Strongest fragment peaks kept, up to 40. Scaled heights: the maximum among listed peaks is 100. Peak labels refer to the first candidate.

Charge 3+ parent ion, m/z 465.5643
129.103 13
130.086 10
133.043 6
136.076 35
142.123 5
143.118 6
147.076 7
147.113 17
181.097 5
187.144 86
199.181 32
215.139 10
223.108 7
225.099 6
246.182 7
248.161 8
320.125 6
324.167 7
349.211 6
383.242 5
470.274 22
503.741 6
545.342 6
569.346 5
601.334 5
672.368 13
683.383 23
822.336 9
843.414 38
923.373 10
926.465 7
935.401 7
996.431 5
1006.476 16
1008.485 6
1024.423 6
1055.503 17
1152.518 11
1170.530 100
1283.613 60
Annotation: {"147.113": "y(1) +K", "246.182": "y(2) +V", "383.242": "y(3) +H", "470.274": "y(4) +S", "569.346": "y(5) +V", "683.383": "y(6) +N", "843.414": "y(7) +C(cam)", "1006.476": "y(8) +Y", "503.741": "y(8)(2+)", "215.139": "b(2) +TI", "129.103": "y(1)-H2O", "130.086": "y(1)-NH3", "187.144": "a(2)", "225.099": "int(SH)", "324.167": "int(VSH)", "133.043": "immonium C(cam)", "136.076": "immonium Y"}
ID: TISSYC(cam)NVSHVK
Probability correct: 99%
Theoretical neutral mass: 1393.6660 Da
Intensity explained: 47%
Protein: Uncharacterized protein LOC113508006 isoform X1 (LOC113508006, A0A7E5X249)
Residues: 80-91
Taxon: Trichoplusia ni

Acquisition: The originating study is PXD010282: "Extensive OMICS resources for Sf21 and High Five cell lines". The study's record names Spodoptera frugiperda and Trichoplusia ni. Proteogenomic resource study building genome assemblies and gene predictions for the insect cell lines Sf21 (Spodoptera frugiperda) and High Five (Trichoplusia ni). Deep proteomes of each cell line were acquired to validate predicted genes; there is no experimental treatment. Sample details: strain: High Five; material: cells; extract: tryptic peptides, high pH reversed-phase prefractionated; method: MaxQuant Andromeda peak list, HCD FTMS. Proteins were proteolysed with trypsin. Charge deconvolution was applied to those fragments whose charge was readable.